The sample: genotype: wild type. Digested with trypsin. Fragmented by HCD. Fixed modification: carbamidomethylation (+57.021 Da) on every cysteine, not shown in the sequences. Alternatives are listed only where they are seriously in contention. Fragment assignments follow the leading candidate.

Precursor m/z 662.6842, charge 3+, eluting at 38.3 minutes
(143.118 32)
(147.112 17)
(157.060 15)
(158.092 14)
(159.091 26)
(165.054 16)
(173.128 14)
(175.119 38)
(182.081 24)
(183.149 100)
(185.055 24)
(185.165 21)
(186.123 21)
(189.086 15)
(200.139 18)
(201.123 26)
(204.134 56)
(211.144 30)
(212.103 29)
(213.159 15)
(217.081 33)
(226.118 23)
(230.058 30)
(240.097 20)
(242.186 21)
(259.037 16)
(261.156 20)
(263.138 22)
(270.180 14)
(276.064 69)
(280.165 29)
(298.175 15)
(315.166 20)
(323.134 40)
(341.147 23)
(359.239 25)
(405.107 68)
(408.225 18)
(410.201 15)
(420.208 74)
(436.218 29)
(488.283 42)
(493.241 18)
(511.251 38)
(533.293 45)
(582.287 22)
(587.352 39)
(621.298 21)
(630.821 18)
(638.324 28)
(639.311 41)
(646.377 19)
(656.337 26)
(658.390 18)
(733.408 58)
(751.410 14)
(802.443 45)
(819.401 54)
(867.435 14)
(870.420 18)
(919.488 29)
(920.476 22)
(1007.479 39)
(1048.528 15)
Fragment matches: nothing assigned
Proposed peptides: unassigned
Measured neutral mass: 1985.031 Da